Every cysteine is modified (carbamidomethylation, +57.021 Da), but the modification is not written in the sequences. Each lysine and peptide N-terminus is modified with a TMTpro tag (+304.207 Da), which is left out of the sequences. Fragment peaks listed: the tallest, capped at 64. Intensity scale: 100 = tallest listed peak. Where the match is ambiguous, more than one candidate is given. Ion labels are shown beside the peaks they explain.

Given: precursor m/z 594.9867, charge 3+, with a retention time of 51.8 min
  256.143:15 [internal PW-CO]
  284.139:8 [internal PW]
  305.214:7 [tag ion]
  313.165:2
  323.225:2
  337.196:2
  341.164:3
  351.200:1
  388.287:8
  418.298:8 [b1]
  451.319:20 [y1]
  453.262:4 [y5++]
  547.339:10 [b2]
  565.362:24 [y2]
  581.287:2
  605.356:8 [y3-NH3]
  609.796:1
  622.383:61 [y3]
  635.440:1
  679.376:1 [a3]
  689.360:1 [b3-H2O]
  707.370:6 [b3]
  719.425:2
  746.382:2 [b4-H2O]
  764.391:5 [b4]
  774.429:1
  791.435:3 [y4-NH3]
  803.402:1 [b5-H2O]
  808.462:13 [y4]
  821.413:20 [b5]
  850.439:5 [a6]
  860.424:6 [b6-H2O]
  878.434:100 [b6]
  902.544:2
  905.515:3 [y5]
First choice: LECGGGPWGNK
Probability correct: 99%
Next best: none in contention
Calculated mass: 1781.9380 Da
Precursor mass error: +0.2 ppm
Matched intensity: 92%
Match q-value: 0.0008
Species: Homo sapiens
Stretches of unproven order: none

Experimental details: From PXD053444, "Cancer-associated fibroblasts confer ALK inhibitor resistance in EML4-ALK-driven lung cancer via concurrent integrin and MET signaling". Species: Homo sapiens. Conditions of this sample: run type: fraction series; extract: whole proteome (no phospho-enrichment); tmt channels: vehicle (DMSO) or ALK inhibitor (AL1), monoculture or coculture with fibroblasts, 4 replicates each; fraction: 18. The proteins had been digested by trypsin. These spectra were measured on Q Exactive.